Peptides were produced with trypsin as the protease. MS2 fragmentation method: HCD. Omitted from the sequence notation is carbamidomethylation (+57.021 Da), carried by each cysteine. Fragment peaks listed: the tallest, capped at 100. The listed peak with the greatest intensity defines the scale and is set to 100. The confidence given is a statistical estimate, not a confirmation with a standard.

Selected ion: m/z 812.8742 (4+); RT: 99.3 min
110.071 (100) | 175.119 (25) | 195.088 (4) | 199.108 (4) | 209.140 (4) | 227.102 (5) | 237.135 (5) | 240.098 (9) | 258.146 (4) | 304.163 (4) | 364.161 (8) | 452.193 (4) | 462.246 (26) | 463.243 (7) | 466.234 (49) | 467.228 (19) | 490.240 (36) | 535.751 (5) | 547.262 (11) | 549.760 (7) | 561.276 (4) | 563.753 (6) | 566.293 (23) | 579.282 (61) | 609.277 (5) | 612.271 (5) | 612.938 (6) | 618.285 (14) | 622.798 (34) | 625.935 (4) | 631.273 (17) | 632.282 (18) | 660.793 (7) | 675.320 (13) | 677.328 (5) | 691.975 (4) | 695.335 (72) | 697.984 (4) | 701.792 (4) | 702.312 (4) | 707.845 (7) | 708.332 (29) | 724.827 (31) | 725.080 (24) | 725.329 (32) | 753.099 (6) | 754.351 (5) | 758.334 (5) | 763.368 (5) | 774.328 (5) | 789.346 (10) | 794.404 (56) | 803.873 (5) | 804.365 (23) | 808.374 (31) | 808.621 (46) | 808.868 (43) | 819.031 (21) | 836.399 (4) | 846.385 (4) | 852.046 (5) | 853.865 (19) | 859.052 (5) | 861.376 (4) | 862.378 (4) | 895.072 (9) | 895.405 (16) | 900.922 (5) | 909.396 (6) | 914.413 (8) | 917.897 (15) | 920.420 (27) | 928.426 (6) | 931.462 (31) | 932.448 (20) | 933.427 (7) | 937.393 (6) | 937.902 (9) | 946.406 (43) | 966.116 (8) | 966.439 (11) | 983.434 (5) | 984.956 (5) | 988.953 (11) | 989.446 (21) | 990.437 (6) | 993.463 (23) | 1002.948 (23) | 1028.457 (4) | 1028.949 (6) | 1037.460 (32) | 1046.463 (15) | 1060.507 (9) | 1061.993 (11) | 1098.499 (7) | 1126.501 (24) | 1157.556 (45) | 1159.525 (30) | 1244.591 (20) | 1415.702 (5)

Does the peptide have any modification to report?
Yes, record cyclisation to pyroglutamate on the N-terminus.

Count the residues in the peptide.
28 residues in total.

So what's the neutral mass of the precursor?
3247.468 Da, found by subtracting 1.00728 from the m/z and multiplying the difference by 4.

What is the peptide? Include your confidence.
{"[Gln->pyro-Glu]-QQLHGQEQGHHGQEEQGLSPEHVEVYER": "firm"}

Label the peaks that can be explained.
y1 at 175.119 | y2 at 304.163 | y3 at 467.228 | y4 at 566.293 | y5 at 695.335 | y6 at 794.404 | y7 at 931.462 | y7(2+) at 466.234 | y8 at 1060.507 | y9 at 1157.556 | y9(2+) at 579.282 | y10 at 1244.591 | y10(2+) at 622.798 | y12(2+) at 707.845 | y14(2+) at 836.399 | y15(2+) at 900.922 | y17(2+) at 993.463 | y18(2+) at 1061.993 | y18(3+) at 708.332 | y24(3+) at 920.420 | y26(4+) at 753.099 | b2 at 240.098 | b4 at 490.240 | b5 at 547.262 | b6 at 675.320 | b7 at 804.365 | b9 at 989.446 | b10 at 1126.501 | b10(2+) at 563.753 | b11(2+) at 632.282 | b12(2+) at 660.793 | b13(2+) at 724.827 | b14(2+) at 789.346 | b15(2+) at 853.865 | b16(2+) at 917.897 | b16(3+) at 612.271 | b17(2+) at 946.406 | b17(3+) at 631.273 | b18(2+) at 1002.948 | b19(2+) at 1046.463 | b19(3+) at 697.984 | b22(3+) at 819.031 | b23(3+) at 852.046 | b24(3+) at 895.072 | y5-H2O at 677.328 | y13-NH3(2+) at 763.368 | y17-NH3(2+) at 984.956 | b8-H2O at 914.413 | b17-H2O(2+) at 937.393 | b17-NH3(2+) at 937.902 | b19-H2O(2+) at 1037.460 | a4 at 462.246 | precursor-H2O(4+) at 808.374 | precursor-NH3(4+) at 808.621 | int. HG at 195.088 | int. PE-CO at 199.108 | int. HV-CO at 209.140 | int. PE at 227.102 | int. HV at 237.135 | int. GLS at 258.146 | int. PEH at 364.161 | immonium H at 110.071 | b13(2+) isotope at 725.329 | precursor-NH3(4+) isotope at 808.868 | b24(3+) isotope at 895.405